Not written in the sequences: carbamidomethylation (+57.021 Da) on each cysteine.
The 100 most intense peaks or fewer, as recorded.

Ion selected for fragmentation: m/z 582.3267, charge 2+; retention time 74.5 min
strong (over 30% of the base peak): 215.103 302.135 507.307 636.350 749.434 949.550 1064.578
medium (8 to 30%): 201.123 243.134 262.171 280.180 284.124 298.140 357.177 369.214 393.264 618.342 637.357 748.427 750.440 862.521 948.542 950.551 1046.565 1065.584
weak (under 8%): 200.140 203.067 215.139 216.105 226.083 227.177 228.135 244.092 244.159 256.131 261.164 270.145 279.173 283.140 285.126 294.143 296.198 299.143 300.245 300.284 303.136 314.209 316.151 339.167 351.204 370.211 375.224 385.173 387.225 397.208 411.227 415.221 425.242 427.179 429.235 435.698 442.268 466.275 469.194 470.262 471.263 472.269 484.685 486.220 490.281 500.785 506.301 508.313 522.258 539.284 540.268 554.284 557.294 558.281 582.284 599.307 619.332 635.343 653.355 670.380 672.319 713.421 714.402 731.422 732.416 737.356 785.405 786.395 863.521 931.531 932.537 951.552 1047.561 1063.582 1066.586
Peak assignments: y2 +EK(+4) = 280.180 | y3 +L = 393.264 | y4 +N = 507.307 | y5 +E = 636.350 | y6 +L = 749.434 | y6^2+ = 375.224 | y7 +L = 862.521 | y8 +S = 949.550 | y9 +D = 1064.578 | b2 +VD = 215.103 | b3 +S = 302.135 | b4 +L = 415.221 | y2-18 = 262.171 | y4-17 = 490.281 | y5-18 = 618.342 | y6-18 = 731.422 | y8-18^2+ = 466.275 | y9-18 = 1046.565 | b3-18 = 284.124 | b4-18 = 397.208 | a4 = 387.225 | internal NL-28 = 200.140 | internal SL = 201.123 | internal DS = 203.067 | internal LE-28 = 215.139 | internal EN-18 = 226.083 | internal LL = 227.177 | internal NL = 228.135 | internal LE = 243.134 | internal EN = 244.092 | internal SLL-18 = 296.198 | internal DSL-18 = 298.140 | internal SLL = 314.209 | internal DSL = 316.151 | internal LEN-18 = 339.167 | internal LEN = 357.177 | internal DSLL = 429.235 | internal LLEN = 470.262 | internal ENLE = 486.220 | b2 13C = 216.105 | b3-18 13C = 285.126 | internal DSL-18 13C = 299.143 | b3 13C = 303.136 | internal LLEN 13C = 471.263 | y4 13C = 508.313 | y5 13C = 637.357 | y6 13C = 750.440 | y7 13C = 863.521 | y8 13C = 950.551 | y8 13C2 = 951.552 | y9-18 13C = 1047.561 | y9 13C = 1065.584 | y9 13C2 = 1066.586
Peptide matches:
1) VDSLLENLEK(+4)	0.99
Monoisotopic mass: 1162.6383 Da | Precursor mass error: +0.4 ppm | Share of listed intensity explained: 81% | Cleavages seen: 8 of 9 | Precursor neutral mass: 1162.639 Da

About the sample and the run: Species sampled: Homo sapiens. The sample: strain: Jurkat (CD22BBz CAR clone) co-incubated with NALM6; material: cells; time: 15 min co-incubation; extract: phosphopeptides (TiO2 and Fe-NTA enrichment); fraction: high pH fraction 5. For digestion, trypsin was used. Setup: Q Exactive HF-X, HCD.